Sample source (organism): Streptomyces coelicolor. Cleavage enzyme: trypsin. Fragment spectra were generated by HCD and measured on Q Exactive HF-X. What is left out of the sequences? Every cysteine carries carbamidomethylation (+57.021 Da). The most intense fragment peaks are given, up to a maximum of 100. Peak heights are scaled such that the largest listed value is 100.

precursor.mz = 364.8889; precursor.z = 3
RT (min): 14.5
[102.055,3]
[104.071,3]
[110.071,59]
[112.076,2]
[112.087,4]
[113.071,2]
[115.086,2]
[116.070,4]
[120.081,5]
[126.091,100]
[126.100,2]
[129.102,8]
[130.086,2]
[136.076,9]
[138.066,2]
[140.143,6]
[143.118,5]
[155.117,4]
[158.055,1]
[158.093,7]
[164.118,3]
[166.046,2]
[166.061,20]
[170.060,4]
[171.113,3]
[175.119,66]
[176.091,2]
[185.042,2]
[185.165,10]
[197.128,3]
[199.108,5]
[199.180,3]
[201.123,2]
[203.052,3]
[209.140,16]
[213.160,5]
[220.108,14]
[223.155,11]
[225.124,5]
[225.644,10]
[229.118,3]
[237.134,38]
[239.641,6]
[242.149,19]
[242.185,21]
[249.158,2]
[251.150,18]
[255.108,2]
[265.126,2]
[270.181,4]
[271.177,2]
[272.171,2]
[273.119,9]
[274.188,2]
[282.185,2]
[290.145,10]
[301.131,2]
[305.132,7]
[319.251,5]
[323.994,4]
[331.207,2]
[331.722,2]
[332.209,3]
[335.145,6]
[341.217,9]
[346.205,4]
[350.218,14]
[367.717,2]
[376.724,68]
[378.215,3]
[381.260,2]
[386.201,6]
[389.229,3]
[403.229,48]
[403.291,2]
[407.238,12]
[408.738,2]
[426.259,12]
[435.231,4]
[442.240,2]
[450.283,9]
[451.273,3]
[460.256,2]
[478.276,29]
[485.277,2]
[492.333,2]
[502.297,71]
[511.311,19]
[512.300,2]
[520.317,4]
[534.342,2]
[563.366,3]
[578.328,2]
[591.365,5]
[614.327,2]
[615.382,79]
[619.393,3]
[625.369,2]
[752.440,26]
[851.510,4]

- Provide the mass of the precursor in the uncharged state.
  1091.645 Da, i.e. (m/z − 1.00728) × 3.

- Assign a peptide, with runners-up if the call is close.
  AK(+42.01)VHLVLDR
Estimated confidence: high

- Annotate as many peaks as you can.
  175.119 is y1, 290.145 is y2, 403.229 is y3, 502.297 is y4, 615.382 is y5, 752.440 is y6, 376.724 is y6(2+), 851.510 is y7, 426.259 is y7(2+), 511.311 is y8(2+), 242.149 is b2, 341.217 is b3, 171.113 is b3(2+), 478.276 is b4, 239.641 is b4(2+), 591.365 is b5, 158.093 is y1-NH3, 273.119 is y2-NH3, 386.201 is y3-NH3, 367.717 is y6-H2O(2+), 225.124 is b2-NH3, 450.283 is a4, 563.366 is a5, 185.165 is internal LV-CO, 201.123 is internal LD-CO, 209.140 is internal VH-CO, 213.160 is internal LV, 223.155 is internal HL-CO, 229.118 is internal LD, 237.134 is internal VH, 242.185 is internal K(+42.01)V-CO, 251.150 is internal HL, 270.181 is internal K(+42.01)V, 350.218 is internal VHL, 407.238 is internal K(+42.01)VH, 110.071 is H immonium, 112.087 is R-NH3 immonium, 126.091 is K(ac)-NH3 immonium, 143.118 is K(ac) immonium

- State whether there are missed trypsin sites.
  Missed sites: 0.

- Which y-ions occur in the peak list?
  y1, y2, y3, y4, y5, y6, y7 and y8.

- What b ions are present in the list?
  b2, b3, b4 and b5.

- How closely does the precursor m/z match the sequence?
  Referenced to the computed m/z of 364.8890, the error is -0.2 ppm.